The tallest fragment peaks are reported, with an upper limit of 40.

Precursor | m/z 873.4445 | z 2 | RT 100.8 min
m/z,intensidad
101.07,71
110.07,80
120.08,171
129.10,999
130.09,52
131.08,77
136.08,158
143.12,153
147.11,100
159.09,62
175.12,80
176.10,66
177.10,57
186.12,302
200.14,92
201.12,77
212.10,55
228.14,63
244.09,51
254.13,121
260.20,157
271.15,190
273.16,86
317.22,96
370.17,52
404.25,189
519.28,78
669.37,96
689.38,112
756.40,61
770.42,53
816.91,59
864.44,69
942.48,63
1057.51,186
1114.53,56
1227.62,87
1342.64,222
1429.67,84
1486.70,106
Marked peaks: 260.20 -> y2 +KL | 317.22 -> y3 +G | 404.25 -> y4 +S | 519.28 -> y5 +D | 689.38 -> y7 +GL | 271.15 -> b2 +NR | 669.37 -> b6 | 756.40 -> b7 +S | 942.48 -> b8 +W | 1057.51 -> b9 +D | 1114.53 -> b10 +G | 1227.62 -> b11 +L | 1342.64 -> b12 +D | 1429.67 -> b13 +S | 1486.70 -> b14 +G | 254.13 -> b2-NH3 | 864.44 -> p-H2O^2 | 186.12 -> int GK | 201.12 -> int SI | 273.16 -> int SGK | 159.09 -> imm(W)
Possible identities:
#1 NRPTSISWDGLDSGKL [0.99]
PTMs: none
Formula: C75H120N22O26
Matched intensity: 50%
Bonds covered: 10 of 15
Species: Homo sapiens
Peptide ends: one end was not made by the enzyme
Residues the ladder does not order: N1-R2, P3-I6, K15-L16

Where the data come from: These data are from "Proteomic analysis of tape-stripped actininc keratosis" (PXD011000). The biological source of the sample is Homo sapiens. Protein digestion was performed with trypsin. Acquired on Q Exactive with HCD.